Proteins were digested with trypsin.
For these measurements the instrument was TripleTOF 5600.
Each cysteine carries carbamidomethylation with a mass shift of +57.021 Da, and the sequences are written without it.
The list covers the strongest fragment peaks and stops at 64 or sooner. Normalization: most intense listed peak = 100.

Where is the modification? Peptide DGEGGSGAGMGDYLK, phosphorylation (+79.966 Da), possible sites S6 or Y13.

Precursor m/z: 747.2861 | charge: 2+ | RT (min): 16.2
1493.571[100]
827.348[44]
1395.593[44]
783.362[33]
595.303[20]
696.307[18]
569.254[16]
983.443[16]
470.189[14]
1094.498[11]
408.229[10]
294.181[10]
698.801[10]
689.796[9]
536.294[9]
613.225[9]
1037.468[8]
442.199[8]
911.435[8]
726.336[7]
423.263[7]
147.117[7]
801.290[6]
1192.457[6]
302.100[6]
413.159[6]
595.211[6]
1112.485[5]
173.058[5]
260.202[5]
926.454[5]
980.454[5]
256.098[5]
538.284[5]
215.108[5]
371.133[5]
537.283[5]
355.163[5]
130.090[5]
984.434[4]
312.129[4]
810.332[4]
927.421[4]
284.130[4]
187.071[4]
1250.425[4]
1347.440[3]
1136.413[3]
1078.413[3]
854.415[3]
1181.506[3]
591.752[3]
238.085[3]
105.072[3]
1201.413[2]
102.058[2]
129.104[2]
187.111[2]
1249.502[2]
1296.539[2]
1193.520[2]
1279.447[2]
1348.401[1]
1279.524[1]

For y5 at 595.303, y7 at 783.362 and y9 at 911.435, S6 gives a match and placement on Y13 gives none. The modification is placed on S6, which gives DGEGGS[+79.9663]GAGMGDYLK.

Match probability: 99%
Marked peaks:
173.058  b2
302.100  b3
423.263  y3
538.284  y4
595.303  y5
613.225  b8-H3PO4
726.336  y6
783.362  y7
801.290  b10-H3PO4
854.415  y8
911.435  y9
980.454  y10-H3PO4
1037.468  y11-H3PO4
1078.413  y10
1094.498  y12-H3PO4
1136.413  b13-H3PO4
1192.457  y12
1249.502  b14-H3PO4
1347.440  b14